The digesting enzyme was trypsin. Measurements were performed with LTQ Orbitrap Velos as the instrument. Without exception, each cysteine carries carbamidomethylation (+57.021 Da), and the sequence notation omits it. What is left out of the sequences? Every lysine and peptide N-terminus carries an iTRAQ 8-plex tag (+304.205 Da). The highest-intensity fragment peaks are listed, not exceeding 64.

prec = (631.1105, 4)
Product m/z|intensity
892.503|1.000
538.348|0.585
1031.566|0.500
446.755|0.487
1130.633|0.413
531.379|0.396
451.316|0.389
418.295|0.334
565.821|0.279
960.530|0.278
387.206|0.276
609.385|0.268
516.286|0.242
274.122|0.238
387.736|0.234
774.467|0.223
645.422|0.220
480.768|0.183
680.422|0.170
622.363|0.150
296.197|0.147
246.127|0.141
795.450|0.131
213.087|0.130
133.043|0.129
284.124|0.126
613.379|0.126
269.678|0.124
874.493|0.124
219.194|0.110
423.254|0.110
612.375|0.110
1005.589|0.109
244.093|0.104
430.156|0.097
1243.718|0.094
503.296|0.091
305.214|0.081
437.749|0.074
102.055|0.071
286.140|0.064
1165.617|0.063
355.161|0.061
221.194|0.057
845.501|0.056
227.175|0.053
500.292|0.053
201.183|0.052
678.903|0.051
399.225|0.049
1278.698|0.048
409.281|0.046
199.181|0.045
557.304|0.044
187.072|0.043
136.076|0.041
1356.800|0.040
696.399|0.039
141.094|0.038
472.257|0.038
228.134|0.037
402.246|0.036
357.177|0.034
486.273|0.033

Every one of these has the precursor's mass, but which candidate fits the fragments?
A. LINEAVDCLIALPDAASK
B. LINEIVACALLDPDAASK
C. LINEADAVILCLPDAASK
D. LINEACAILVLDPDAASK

C, that is, LINEADAVILCLPDAASK. A count of matched b and y ions gives 16 for A, 13 for B, 23 for C and 14 for D.

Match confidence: 99%
Explained peaks: 102.055 imm(E); 133.043 imm(C(cam)); 187.072 internal AD; 199.181 internal IL-CO; 213.087 internal PD; 227.175 internal IL; 228.134 internal IN; 244.093 internal NE; 246.127 internal LC-CO; 269.678 y2++; 274.122 internal LC; 284.124 internal PDA; 286.140 internal DAV; 305.214 tag ion; 355.161 internal PDAA; 357.177 internal INE; 387.206 internal ILC; 399.225 internal DAVI; 418.295 b1+; 430.156 internal NEAD; 437.749 y6-H2O++; 446.755 y6++; 451.316 y1+; 486.273 internal VILC; 500.292 internal ILCL; 503.296 y7++; 531.379 b2+; 538.348 y2+; 609.385 y3+; 645.422 b3+; 680.422 y4+; 696.399 y10++; 774.467 b4+; 795.450 y5+; 845.501 b5+; 892.503 y6+; 960.530 b6+; 1005.589 y7+; 1031.566 b7+; 1130.633 b8+; 1165.617 y8+; 1243.718 b9+; 1278.698 y9+; 1356.800 b10+